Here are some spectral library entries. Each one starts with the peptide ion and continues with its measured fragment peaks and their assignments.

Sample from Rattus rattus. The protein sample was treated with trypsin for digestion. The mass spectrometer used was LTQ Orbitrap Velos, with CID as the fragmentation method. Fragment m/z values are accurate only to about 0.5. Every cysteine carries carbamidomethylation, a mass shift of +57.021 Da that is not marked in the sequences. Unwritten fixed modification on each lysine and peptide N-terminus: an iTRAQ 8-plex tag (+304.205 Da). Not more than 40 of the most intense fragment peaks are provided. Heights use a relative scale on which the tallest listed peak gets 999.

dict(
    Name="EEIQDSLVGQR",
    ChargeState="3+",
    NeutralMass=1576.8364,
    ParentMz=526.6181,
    peakList={303.4: 60, 339.0: 96, 360.4: (697, "y3"), 361.4: (115, "y3 M+1"), 402.9: 65, 434.3: (88, "b1"), 442.7: (68, "y8-H2O^2"), 443.5: 39, 452.0: (154, "y8^2"), 459.4: (999, "y4"), 460.4: 299, 494.8: (209, "b6-H2O^2"), 495.4: 93, 537.5: 45, 546.5: 58, 551.4: (813, "b7-H2O^2"), 552.3: 43, 560.4: (398, "b7^2"), 563.3: (235, "b2"), 564.3: (43, "b2 M+1"), 572.3: (96, "y5"), 601.1: 67, 609.9: (937, "b8^2"), 610.8: 65, 638.2: 77, 638.9: 50, 659.3: (78, "y6"), 676.2: (210, "b3"), 677.2: (51, "b3 M+1"), 756.3: 36, 774.2: (137, "y7"), 775.2: (50, "y7 M+1"), 804.2: (94, "b4"), 902.2: 35, 988.2: 201, 989.2: 75, 1006.2: 73, 1007.1: 36, 1119.2: 48, 1120.1: 38}
)
P(correct): 99%

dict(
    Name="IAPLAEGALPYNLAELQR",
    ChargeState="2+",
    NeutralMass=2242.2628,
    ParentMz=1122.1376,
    peakList={390.3: (85, "a1"), 416.3: (85, "y3"), 418.4: (527, "b1"), 419.3: (76, "b1 M+1"), 489.4: (463, "b2"), 490.5: (92, "b2 M+1"), 699.5: (90, "b4"), 770.6: (87, "b5"), 899.6: (134, "b6"), 956.7: (88, "b7"), 957.6: (59, "b7 M+1"), 975.5: 140, 1027.7: (258, "b8"), 1028.7: (139, "b8 M+1"), 1086.7: 84, 1094.7: 95, 1140.7: (280, "b9"), 1141.7: (142, "b9 M+1"), 1216.7: (234, "y10"), 1217.8: (136, "y10 M+1"), 1287.8: (92, "y11"), 1288.7: (68, "y11 M+1"), 1344.7: (398, "y12"), 1345.8: (314, "y12 M+1"), 1346.7: 79, 1473.8: (165, "y13"), 1474.8: (136, "y13 M+1"), 1475.8: 67, 1544.9: (152, "y14"), 1545.8: (129, "y14 M+1"), 1658.9: 65, 1755.0: (934, "y16"), 1756.0: (999, "y16 M+1"), 1757.0: 411, 1826.0: (520, "y17"), 1827.0: (653, "y17 M+1"), 1828.0: 343, 1938.7: 215, 1939.8: 218, 1940.7: 170}
)
P(correct): 99%

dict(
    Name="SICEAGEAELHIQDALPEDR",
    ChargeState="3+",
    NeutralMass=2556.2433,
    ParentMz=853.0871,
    peakList={516.3: (580, "y4"), 597.8: 246, 625.8: 335, 626.5: (231, "b9^2"), 629.4: (194, "y5"), 700.3: (780, "y6"), 701.3: (256, "y6 M+1"), 751.4: (999, "b11^2"), 752.4: 225, 794.3: (186, "b4"), 807.6: 240, 808.5: 329, 815.2: (380, "y7"), 816.2: (176, "y7 M+1"), 872.6: 170, 926.2: 329, 929.1: 568, 929.7: (524, "b14^2"), 930.4: 360, 943.2: (676, "y8"), 944.2: (335, "y8 M+1"), 964.9: (606, "b15^2"), 965.9: 193, 1021.2: 398, 1022.2: 895, 1051.1: 204, 1052.1: 170, 1056.2: 466, 1057.1: 404, 1127.5: 562, 1128.5: 229, 1135.1: 206, 1192.5: (208, "b19^2"), 1193.6: (471, "y10"), 1194.8: (307, "y10 M+1"), 1251.6: (463, "b9"), 1252.6: (259, "b9 M+1"), 1363.9: 172, 1364.7: (614, "b10"), 1365.7: (375, "b10 M+1")}
)
P(correct): 99%